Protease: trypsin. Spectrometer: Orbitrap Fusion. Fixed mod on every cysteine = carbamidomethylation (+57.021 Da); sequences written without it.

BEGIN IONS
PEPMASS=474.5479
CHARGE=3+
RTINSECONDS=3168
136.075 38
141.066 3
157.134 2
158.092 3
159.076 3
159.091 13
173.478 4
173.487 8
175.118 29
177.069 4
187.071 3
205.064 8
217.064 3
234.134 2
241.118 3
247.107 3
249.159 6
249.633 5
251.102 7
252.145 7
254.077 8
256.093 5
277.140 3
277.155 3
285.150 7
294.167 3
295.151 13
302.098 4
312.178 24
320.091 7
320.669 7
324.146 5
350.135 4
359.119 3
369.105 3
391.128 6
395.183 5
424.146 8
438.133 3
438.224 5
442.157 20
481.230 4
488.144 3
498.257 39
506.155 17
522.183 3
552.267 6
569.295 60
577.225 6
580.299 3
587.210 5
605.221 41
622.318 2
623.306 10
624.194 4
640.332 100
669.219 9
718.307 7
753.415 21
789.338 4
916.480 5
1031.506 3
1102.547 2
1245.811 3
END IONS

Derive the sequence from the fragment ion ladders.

Precursor at m/z 474.5479 and 3+, hence neutral mass 1420.622 Da.

y ions in order from the C-terminus, measured from water plus a proton (19.018):
y1 175.118: +156.100 = R
y2 312.178: +137.060 = H
y3 498.257: +186.079 = W
y4 569.295: +71.038 = A
y5 640.332: +71.037 = A
y6 753.415: +113.083 = L/I
y7 916.480: +163.065 = Y
y8 1031.506: +115.026 = D
y9 1102.547: +71.041 = A
From: last y ion; to: whole peptide (MH+); difference: 319.08 = residues not identified by this step

Series: b; read from: N-terminus; start: a proton (1.007):
b2 205.064: +204.057 = a gap consistent with G + M(+15.99)
b3 320.091: +115.027 = D
b4 391.128: +71.037 = A
b5 506.155: +115.027 = D
b6 669.219: +163.064 = Y

Sequence with mass gaps: {204.057}DADYLAAWHR. Any L could be I.

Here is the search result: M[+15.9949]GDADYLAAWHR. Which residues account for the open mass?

Gap 204.057 -> M[+15.9949]G (204.057)
Peptide mass: 1420.619 Da (calculated).

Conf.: high, 99%
Assigned peaks: y1 (175.118), y2 (312.178), y3 (498.257), y3^2 (249.633), y4 (569.295), y4^2 (285.150), y5 (640.332), y5^2 (320.669), y6 (753.415), y7 (916.480), y8 (1031.506), y9 (1102.547), b2 (205.064), b3 (320.091), b4 (391.128), b5 (506.155), b6 (669.219), y1-NH3 (158.092), y2-H2O (294.167), y2-NH3 (295.151), y3-NH3 (481.230), y3-NH3^2 (241.118), y4-NH3 (552.267), y5-NH3 (623.306), b2-CH4SO (141.066), b3-CH4SO (256.093), b5-CH4SO (442.157), b5-H2O (488.144), b6-CH4SO (605.221), b7-CH4SO (718.307), b8-CH4SO (789.338), a2 (177.069), DA-CO internal (159.076), DA internal (187.071), YL-CO internal (249.159), YL internal (277.155), DAD internal (302.098), WH internal (324.146), ADY internal (350.135), GDAD internal (359.119), AWH internal (395.183), imm Y (136.075), imm W (159.091)